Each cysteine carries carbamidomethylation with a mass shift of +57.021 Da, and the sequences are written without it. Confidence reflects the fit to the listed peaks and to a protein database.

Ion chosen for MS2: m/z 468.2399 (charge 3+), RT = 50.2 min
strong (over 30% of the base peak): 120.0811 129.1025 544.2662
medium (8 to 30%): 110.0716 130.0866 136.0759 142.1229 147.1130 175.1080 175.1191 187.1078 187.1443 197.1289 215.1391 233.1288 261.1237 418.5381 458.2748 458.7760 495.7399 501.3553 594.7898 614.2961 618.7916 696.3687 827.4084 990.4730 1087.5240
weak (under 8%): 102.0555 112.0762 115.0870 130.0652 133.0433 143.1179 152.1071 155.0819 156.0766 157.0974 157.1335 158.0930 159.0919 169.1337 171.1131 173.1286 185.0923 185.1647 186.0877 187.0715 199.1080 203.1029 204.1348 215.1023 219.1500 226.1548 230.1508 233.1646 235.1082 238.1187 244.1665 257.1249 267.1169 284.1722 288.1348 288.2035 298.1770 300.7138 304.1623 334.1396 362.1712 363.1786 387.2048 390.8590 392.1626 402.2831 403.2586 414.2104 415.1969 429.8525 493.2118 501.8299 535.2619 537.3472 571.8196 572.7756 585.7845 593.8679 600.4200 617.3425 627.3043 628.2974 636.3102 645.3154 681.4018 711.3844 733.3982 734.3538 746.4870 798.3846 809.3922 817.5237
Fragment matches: 175.12 y1 +R | 304.16 y2 +E | 696.37 y5 +TKY | 827.41 y6 +M | 414.21 y6++ | 990.47 y7 +Y | 495.74 y7++ | 1087.52 y8 +P | 544.27 y8++ | 363.18 y8+++ | 594.79 y9++ +T | 645.32 y10++ +T | 215.14 b2 +IT | 158.09 y1-NH3 | 809.39 y6-H2O | 535.26 y8-H2O++ | 585.78 y9-H2O++ | 636.31 y10-H2O++ | 197.13 b2-H2O | 298.18 b3-H2O | 187.14 a2 | 171.11 int. TP-CO | 175.11 int. TT-CO | 185.09 int. TT-H2O | 199.11 int. TP | 203.10 int. TT | 230.15 int. TK | 233.13 int. PY-CO | 261.12 int. PY | 362.17 int. TPY | 392.16 int. PYM | 493.21 int. TPYM | 102.06 imm(E) | 136.08 imm(Y)
Proposed sequence: ITTPYMTKYER
Confidence: 99%
Formula: C63H99N15O19S
Precursor error: +1.2 ppm
Intensity explained: 57%
Protein match: DNA-directed RNA polymerases I, II, and III subunit RPABC2 (POLR2F, P61218)
Protein positions: 52-62
Taxon: Homo sapiens
Precursor neutral mass: 1401.698 Da
Order taken from the database: T7-Y9

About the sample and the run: Sample from Homo sapiens. Conditions of this sample: strain: K562; material: nuclear fraction; extract: total protein; method: nanoLC-MS/MS Q Exactive Plus, data-dependent. Digestion protease: trypsin. Which fragmentation method? HCD.